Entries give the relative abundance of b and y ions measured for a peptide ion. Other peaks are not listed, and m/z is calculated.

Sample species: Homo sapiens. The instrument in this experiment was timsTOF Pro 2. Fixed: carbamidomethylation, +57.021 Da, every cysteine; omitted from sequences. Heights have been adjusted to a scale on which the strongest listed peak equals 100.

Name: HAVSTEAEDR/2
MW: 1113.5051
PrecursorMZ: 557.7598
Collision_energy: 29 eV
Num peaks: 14
209.103 61 b2
290.146 48 y2
308.172 46 b3
395.204 39 b4
490.226 71 y4
619.268 38 y5
625.294 28 b6
696.331 44 b7
720.316 71 y6
807.348 75 y7
825.374 20 b8
906.416 100 y8
940.401 36 b9
977.453 77 y9

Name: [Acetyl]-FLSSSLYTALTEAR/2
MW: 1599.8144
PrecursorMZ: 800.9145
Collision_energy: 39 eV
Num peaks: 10
476.246 90 y4
477.234 13 b4
589.330 41 y5
660.367 39 y6
677.350 100 b6
761.415 50 y7
924.479 11 y8
941.461 53 b8
1012.499 52 b9
1124.595 74 y10

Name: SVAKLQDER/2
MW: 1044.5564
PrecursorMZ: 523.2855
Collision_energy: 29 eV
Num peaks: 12
258.145 16 b3
304.162 19 y2
386.240 20 b4
419.188 21 y3
499.324 30 b5
547.247 48 y4
627.382 3 b6
660.331 100 y5
742.409 32 b7
788.426 32 y6
859.463 44 y7
871.452 21 b8

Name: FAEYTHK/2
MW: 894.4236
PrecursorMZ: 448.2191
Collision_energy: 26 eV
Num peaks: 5
284.172 57 y2
385.219 65 y3
548.283 41 y4
677.325 100 y5
748.362 55 y6

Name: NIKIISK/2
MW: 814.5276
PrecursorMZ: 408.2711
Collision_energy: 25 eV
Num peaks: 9
234.145 13 y2
347.229 18 y3
356.229 12 b3
460.313 28 y4
469.313 13 b4
582.397 21 b5
588.408 100 y5
669.429 7 b6
701.492 17 y6

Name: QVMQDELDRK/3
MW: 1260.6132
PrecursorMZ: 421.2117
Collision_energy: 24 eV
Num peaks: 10
303.214 42 y2
359.175 57 b3
388.201 61 y6 2+
418.241 87 y3
452.230 66 y7 2+
517.750 35 y8 2+
531.325 100 y4
660.367 50 y5
775.394 63 y6
1034.494 39 y8

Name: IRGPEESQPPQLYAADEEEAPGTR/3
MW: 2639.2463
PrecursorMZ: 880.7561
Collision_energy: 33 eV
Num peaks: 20
333.188 37 y3
430.241 39 y4
501.278 100 y5
546.278 76 b10 2+
630.321 45 y6
666.849 61 b12 2+
759.363 10 y7
783.899 55 b14 2+
819.418 46 b15 2+
872.413 67 y16 2+
888.406 23 y8
897.442 8 b8
941.453 34 b17 2+
1003.433 19 y9
1044.479 37 y19 2+
1074.470 19 y10
1106.014 36 b20 2+
1145.507 29 y11
1233.575 22 b23 2+
1308.570 9 y12

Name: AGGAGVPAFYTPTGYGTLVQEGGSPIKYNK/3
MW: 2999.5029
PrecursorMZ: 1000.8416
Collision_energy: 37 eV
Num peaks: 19
314.146 23 b5
413.214 100 b6
510.267 22 b7
581.304 16 b8
728.373 19 b9
795.928 19 y15 2+
891.436 8 b10
906.504 15 y8
963.526 18 y9
992.484 9 b11
1005.021 19 y19 2+
1055.544 7 y20 2+
1137.076 15 y21 2+
1190.584 12 b13
1210.610 10 y22 2+
1220.627 18 y11
1247.605 25 b14
1294.655 48 y24 2+
1372.700 15 y26 2+

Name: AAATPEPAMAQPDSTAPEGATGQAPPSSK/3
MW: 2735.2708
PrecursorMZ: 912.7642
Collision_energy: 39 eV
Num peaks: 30
315.166 100 b4
412.219 29 b5
418.230 18 y4
500.757 49 y11 2+
515.282 65 y5
541.262 54 b6
586.320 29 y6
613.804 57 y13 2+
638.314 53 b7
649.323 43 y14 2+
709.352 25 b8
714.378 26 y7
771.400 78 y8
840.392 67 b9
849.402 8 y18 2+
872.447 73 y9
911.429 27 b10
913.432 55 y19 2+
943.484 60 y10
948.950 36 y20 2+
1000.506 19 y11
1039.488 46 b11
1098.516 12 y23 2+
1129.548 25 y12
1211.563 49 y25 2+
1226.601 57 y13
1251.567 16 b13
1262.087 40 y26 2+
1297.638 8 y14
1510.684 19 b16

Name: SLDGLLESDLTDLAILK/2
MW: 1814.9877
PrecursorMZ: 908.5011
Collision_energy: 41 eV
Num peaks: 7
373.172 82 b4
373.281 48 y3
444.318 78 y4
599.340 100 b6
886.561 17 y8
1088.620 37 y10
1217.662 35 y11